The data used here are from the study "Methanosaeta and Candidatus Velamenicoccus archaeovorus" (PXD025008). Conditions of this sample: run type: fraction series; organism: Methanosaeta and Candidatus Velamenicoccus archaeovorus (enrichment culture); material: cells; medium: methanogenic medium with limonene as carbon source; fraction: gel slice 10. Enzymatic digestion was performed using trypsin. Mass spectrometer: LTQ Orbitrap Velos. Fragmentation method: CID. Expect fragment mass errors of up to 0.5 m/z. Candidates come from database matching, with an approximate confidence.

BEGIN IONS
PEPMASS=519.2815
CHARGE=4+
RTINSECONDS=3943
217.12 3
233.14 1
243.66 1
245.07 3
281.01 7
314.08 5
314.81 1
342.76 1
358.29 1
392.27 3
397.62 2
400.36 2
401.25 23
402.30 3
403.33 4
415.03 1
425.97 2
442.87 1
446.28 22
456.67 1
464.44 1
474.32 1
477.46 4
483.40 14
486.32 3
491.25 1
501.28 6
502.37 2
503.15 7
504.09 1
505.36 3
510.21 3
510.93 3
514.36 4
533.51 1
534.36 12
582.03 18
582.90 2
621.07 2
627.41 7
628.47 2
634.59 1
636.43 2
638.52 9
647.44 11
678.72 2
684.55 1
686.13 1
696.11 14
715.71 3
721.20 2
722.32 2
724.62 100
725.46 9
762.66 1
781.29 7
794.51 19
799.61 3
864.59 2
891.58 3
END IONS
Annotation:
582.03  y10(2+)
638.52  y11(2+)
696.11  y12(2+)
724.62  y13(2+)
483.40  y13(3+)
401.25  b3
514.36  b4
627.41  b5
799.61  b7
400.36  b7(2+)
621.07  b11(2+)
402.30  b3 iso1
628.47  b5 iso1
Proposed peptide: REDILGDISQISEETLKK
Estimated probability: 99%
Mods: none
Share of listed intensity explained: 53%
Backbone bonds with an ion: 7 of 17
Observed mass: 2073.097 Da
Order taken from the database: R1-D3, S9-I11, S12-K18